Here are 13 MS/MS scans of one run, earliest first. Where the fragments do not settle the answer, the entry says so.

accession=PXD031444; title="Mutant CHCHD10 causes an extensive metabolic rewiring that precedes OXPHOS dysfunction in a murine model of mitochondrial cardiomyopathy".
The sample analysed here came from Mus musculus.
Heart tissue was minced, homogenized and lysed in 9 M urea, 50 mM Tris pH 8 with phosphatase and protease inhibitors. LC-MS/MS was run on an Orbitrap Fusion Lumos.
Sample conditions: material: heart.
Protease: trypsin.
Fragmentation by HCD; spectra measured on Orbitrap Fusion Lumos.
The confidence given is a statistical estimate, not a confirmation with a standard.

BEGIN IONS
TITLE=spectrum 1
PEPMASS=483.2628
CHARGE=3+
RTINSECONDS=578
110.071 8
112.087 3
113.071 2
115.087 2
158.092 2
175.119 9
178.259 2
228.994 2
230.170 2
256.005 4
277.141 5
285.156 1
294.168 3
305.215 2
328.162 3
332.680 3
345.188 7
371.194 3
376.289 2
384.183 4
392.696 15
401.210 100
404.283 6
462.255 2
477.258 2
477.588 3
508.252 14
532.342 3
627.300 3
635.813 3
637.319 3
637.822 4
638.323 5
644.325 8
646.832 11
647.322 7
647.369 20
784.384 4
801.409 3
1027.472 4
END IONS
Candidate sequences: {"[TMTpro]-VQDHRYP[Oxidation]GR": 0.75, "anything else": 0.25}
Identified fragments:
- 401.210: y_6++
- 647.369: b_3
- 392.696: y_6-NH3++
- 508.252: y_4
- 175.119: y_1
- 110.071: immonium H
- 345.188: y_3
- 647.322: y_5-NH3
- 404.283: b_1
- 784.384: y_6-NH3
- 1027.472: y_8-NH3
- 801.409: y_6
- 477.588: precursor-NH3+++
- 332.680: y_5++
- 294.168: HR internal
- 532.342: b_2
- 328.162: y_3-NH3
- 112.087: immonium R-NH3
- 376.289: a_1
- 305.215: tag ion
- 462.255: b_5-NH3++
- 158.092: y_1-NH3
- 477.258: precursor-H2O+++

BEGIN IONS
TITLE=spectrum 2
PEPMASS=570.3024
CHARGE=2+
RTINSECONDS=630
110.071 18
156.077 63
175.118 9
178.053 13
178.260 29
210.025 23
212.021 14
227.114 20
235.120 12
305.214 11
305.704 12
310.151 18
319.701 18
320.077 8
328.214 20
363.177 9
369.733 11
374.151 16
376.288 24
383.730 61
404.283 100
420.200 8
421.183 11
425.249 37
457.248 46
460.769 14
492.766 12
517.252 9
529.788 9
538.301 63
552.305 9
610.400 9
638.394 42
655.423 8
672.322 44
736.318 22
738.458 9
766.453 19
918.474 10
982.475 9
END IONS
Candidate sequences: {"[TMTpro]-VPHQM[Oxidation]AH": 0.98}
Identified fragments:
- 404.283: b_1
- 156.077: y_1
- 538.301: precursor-CH4SO++
- 383.730: b_4++
- 457.248: b_5++
- 672.322: y_6-CH4SO
- 638.394: b_3
- 376.288: a_1
- 736.318: y_6
- 227.114: y_2
- 766.453: b_4
- 310.151: y_3-CH4SO
- 110.071: immonium H
- 374.151: y_3
- 492.766: b_6++
- 235.120: PH internal
- 305.214: tag ion
- 363.177: PHQ internal
- 738.458: a_4
- 610.400: a_3

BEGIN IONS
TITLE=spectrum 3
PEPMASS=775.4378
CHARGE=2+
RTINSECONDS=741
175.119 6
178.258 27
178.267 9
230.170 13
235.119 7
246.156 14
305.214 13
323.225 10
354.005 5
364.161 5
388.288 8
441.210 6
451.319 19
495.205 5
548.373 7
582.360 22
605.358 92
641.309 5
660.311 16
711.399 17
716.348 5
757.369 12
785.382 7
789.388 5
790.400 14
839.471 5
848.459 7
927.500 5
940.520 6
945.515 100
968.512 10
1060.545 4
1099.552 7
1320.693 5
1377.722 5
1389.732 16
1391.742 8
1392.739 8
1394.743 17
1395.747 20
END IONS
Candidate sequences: {"[TMTpro]-KGDPHEMK[TMTpro]": 0.75, "K[TMTpro]GDPHEMK[TMTpro]": 0.15}
Identified fragments for the leading candidate:
- 945.515: y_5
- 605.358: b_3
- 582.360: y_2
- 451.319: y_1
- 711.399: y_3
- 305.214: tag ion
- 968.512: b_6
- 1099.552: b_7
- 848.459: y_4
- 235.119: PH internal
- 940.520: a_6
- 495.205: PHEM internal
- 364.161: PHE internal
- 927.500: y_5-H2O
- 839.471: b_5
- 1060.545: y_6

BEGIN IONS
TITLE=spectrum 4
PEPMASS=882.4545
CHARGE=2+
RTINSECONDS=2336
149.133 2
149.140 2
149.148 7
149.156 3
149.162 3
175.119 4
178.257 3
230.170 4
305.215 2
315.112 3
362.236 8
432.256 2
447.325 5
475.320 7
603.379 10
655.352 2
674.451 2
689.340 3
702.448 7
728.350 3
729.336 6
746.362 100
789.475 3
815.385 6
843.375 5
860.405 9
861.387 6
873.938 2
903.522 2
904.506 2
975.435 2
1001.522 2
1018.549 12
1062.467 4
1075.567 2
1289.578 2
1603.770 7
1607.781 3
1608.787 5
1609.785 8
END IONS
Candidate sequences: {"[TMTpro]-GIQVSNN[Deamidated]GPC[Carbamidomethyl]LGSR": 0.98}
Identified fragments:
- 746.362: y_7
- 1018.549: b_7
- 603.379: b_3
- 362.236: b_1
- 702.448: b_4
- 475.320: b_2
- 729.336: y_7-NH3
- 861.387: y_8
- 843.375: y_8-H2O
- 447.325: a_2
- 1062.467: y_10
- 175.119: y_1
- 689.340: y_6
- 789.475: b_5
- 315.112: GPC[Carbamidomethyl] internal
- 728.350: y_7-H2O
- 975.435: y_9
- 903.522: b_6
- 1075.567: b_8
- 432.256: y_4
- 305.215: tag ion
- 1001.522: b_7-NH3
- 873.938: precursor-NH3++
- 674.451: a_4

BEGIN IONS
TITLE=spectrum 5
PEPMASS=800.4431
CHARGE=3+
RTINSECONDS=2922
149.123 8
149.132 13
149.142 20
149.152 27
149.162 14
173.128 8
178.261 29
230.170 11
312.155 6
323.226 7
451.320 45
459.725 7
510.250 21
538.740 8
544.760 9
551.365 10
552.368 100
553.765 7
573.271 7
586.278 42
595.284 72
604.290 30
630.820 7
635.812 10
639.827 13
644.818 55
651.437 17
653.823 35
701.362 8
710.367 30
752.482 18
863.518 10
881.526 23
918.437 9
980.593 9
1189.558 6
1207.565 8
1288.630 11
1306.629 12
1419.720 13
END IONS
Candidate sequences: {"LSGGHSLHETSTVLVETVTK[TMTpro]": 0.99}
Identified fragments:
- 552.368: y_2
- 595.284: b_12-H2O++
- 644.818: b_13-H2O++
- 451.320: y_1
- 653.823: b_13++
- 710.367: b_14++
- 604.290: b_12++
- 881.526: y_5
- 510.250: b_10++
- 752.482: y_4
- 651.437: y_3
- 1419.720: b_14
- 1306.629: b_13
- 1288.630: b_13-H2O
- 863.518: y_5-H2O
- 544.760: b_11-H2O++
- 918.437: b_9
- 980.593: y_6
- 1207.565: b_12
- 173.128: a_2
- 701.362: b_14-H2O++
- 459.725: b_9++
- 553.765: b_11++
- 1189.558: b_12-H2O

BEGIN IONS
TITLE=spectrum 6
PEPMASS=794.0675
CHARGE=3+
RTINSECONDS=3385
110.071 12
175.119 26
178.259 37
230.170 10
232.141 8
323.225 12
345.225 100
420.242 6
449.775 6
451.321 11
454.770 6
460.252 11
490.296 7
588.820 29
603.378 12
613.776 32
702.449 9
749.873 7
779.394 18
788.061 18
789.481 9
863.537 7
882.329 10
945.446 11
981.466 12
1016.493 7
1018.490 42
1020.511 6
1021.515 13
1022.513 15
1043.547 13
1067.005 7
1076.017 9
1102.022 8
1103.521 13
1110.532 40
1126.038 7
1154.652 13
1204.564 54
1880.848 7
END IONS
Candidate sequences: {"[TMTpro]-NALVSHLDGTTPVC[Carbamidomethyl]EDIGR with a sodium ion in place of a proton (+21.982 Da); the site is not settled": 0.90}
Identified fragments:
- 345.225: y_3
- 1204.564: y_11
- 1018.490: b_16++
- 588.820: b_8++
- 175.119: y_1
- 788.061: precursor-H2O+++
- 603.378: b_3
- 981.466: y_18++
- 110.071: immonium H
- 945.446: y_8
- 460.252: y_4
- 702.449: b_4
- 789.481: b_5
- 232.141: y_2
- 490.296: b_2
- 454.770: b_6-H2O++

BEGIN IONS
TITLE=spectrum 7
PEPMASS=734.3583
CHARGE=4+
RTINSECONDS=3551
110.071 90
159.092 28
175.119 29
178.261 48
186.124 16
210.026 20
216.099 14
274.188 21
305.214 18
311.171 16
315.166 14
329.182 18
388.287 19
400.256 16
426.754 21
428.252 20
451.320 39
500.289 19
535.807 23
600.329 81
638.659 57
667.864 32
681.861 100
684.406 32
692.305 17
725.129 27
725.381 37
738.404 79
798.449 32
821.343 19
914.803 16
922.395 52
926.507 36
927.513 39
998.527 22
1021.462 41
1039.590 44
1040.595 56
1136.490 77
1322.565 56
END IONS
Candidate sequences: {"[TMTpro]-KQGPHFAEYLHWDVTEEC[Carbamidomethyl]EVR": 0.80, "K[TMTpro]QGPHFAEYLHWDVTEEC[Carbamidomethyl]EVR": 0.20}
Identified fragments for the leading candidate:
- 681.861: b_9++
- 110.071: immonium H
- 600.329: b_8++
- 738.404: b_10++
- 1136.490: y_9
- 638.659: b_13+++
- 1322.565: y_10
- 922.395: y_7
- 1021.462: y_8
- 175.119: y_1
- 159.092: immonium W
- 535.807: b_7++
- 426.754: b_5++
- 274.188: y_2
- 821.343: y_6
- 500.289: b_6++
- 305.214: tag ion
- 692.305: y_5

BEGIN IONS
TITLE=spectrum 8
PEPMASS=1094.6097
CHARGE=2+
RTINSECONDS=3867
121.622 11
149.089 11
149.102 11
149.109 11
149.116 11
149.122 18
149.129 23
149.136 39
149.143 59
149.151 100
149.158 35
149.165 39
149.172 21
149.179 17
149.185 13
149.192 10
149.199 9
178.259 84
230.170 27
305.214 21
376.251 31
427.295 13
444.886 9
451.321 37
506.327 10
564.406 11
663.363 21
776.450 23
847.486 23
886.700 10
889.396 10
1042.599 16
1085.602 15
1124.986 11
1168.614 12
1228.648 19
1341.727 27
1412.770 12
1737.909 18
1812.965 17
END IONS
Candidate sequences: {"[TMTpro]-ASAELALGENNEVLK[TMTpro] + a sodium ion in place of a proton (+21.982 Da) (site open)": 0.90}
Identified fragments:
- 451.321: y_1
- 376.251: b_1
- 1341.727: y_9
- 847.486: b_6
- 776.450: b_5
- 663.363: b_4
- 305.214: tag ion
- 1228.648: y_8
- 1737.909: b_14
- 1812.965: y_14
- 1085.602: precursor-H2O++
- 1412.770: y_10
- 564.406: y_2
- 506.327: a_3

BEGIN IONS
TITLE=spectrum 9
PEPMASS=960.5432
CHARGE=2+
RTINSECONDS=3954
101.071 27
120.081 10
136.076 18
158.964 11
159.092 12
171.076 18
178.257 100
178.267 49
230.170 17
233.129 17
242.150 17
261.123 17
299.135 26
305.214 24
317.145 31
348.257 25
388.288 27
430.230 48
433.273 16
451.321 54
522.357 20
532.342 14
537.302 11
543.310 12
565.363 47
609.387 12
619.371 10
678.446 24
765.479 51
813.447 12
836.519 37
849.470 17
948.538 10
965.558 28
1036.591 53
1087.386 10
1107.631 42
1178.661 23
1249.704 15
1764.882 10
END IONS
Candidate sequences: {"STQLLQAAAAEASLNK[TMTpro]": 0.99}
Identified fragments:
- 451.321: y_1
- 1036.591: y_7
- 765.479: y_4
- 430.230: b_4
- 565.363: y_2
- 1107.631: y_8
- 836.519: y_5
- 317.145: b_3
- 965.558: y_6
- 101.071: immonium Q
- 299.135: b_3-H2O
- 678.446: y_3
- 305.214: tag ion
- 1178.661: y_9
- 171.076: b_2-H2O
- 242.150: QL internal
- 1249.704: y_10
- 543.310: b_5
- 813.447: b_8
- 948.538: y_6-NH3

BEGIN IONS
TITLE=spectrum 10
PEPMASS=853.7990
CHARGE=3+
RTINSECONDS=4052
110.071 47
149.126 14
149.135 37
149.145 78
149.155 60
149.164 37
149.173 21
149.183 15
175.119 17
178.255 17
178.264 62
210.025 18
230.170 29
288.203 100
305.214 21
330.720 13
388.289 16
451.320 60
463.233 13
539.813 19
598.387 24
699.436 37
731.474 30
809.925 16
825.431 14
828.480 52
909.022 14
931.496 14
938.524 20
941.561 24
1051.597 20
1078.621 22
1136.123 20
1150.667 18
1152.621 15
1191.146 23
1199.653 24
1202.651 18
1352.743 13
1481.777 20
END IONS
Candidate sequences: {"LK[TMTpro]NAYEESLEHLETFK[TMTpro]": 0.90}
Identified fragments:
- 451.320: y_1
- 828.480: y_4
- 110.071: immonium H
- 699.436: y_3
- 731.474: b_4
- 598.387: y_2
- 941.561: y_5
- 1078.621: y_6
- 305.214: tag ion
- 1481.777: b_10
- 539.813: y_6++
- 809.925: b_11++
- 1152.621: b_7
- 330.720: b_3++
- 1352.743: b_9

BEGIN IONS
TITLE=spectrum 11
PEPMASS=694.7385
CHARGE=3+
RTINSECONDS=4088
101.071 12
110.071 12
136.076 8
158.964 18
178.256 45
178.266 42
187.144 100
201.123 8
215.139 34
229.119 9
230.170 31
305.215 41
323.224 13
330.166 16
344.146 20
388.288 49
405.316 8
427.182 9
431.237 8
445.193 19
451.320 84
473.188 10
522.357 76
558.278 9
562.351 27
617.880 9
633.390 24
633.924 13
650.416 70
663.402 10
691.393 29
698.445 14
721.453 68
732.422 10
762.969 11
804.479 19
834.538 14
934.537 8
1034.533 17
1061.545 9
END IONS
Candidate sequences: {"TIDDLEEK[TMTpro]LAQAK[TMTpro]": 0.99}
Identified fragments:
- 187.144: a_2
- 451.320: y_1
- 522.357: y_2
- 650.416: y_3
- 721.453: y_4
- 305.215: tag ion
- 215.139: b_2
- 691.393: EEK[TMTpro] internal
- 562.351: EK[TMTpro] internal
- 633.390: y_3-NH3
- 344.146: IDD internal
- 445.193: b_4
- 804.479: LEEK[TMTpro] internal
- 330.166: b_3
- 698.445: y_7++
- 834.538: y_5
- 633.924: y_6++
- 101.071: immonium Q
- 762.969: y_8++
- 473.188: DDLE internal
- 427.182: b_4-H2O
- 558.278: b_5
- 229.119: ID internal
- 934.537: y_11++
- 201.123: ID-CO internal

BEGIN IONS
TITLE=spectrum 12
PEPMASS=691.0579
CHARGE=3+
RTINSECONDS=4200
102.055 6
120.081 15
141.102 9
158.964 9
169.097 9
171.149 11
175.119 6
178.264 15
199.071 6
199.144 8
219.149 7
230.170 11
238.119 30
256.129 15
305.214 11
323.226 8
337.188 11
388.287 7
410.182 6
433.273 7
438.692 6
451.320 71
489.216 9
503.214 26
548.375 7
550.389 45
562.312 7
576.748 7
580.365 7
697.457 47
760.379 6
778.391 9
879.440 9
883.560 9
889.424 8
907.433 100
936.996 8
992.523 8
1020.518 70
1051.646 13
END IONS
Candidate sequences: {"[TMTpro]-QEESEIPASVFVK[TMTpro]": 0.99}
Identified fragments:
- 907.433: b_5
- 451.320: y_1
- 1020.518: b_6
- 697.457: y_3
- 550.389: y_2
- 238.119: PAS-H2O internal
- 256.129: PAS internal
- 120.081: immonium F
- 1051.646: y_7
- 305.214: tag ion
- 879.440: a_5
- 778.391: b_4
- 883.560: y_5
- 169.097: PA internal
- 141.102: PA-CO internal
- 992.523: a_6
- 889.424: b_5-H2O
- 433.273: b_1
- 562.312: b_2
- 102.055: immonium E
- 760.379: b_4-H2O

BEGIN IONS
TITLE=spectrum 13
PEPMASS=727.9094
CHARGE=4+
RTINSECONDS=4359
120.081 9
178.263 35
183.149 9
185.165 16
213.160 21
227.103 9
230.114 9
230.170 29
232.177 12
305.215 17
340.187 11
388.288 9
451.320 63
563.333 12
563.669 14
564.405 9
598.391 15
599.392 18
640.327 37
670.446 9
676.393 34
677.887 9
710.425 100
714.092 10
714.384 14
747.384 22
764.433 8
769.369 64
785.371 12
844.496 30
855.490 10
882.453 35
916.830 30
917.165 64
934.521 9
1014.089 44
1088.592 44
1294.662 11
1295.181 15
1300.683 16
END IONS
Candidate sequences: {"[TMTpro]-GYDEIPLEPNDK[TMTpro]TEILK[TMTpro] with a sodium ion in place of a proton (+21.982 Da) (unlocalised)": 0.40, "anything else": 0.60}
Identified fragments:
- 769.369: b_4
- 451.320: y_1
- 1014.089: y_12++
- 640.327: b_3
- 882.453: b_5
- 676.393: y_12+++
- 844.496: y_9++
- 305.215: tag ion
- 1300.683: b_9-H2O
- 563.669: y_9+++ iso1
- 563.333: y_9+++
- 340.187: EIP internal
- 714.092: y_13+++
- 564.405: y_2
- 670.446: y_6++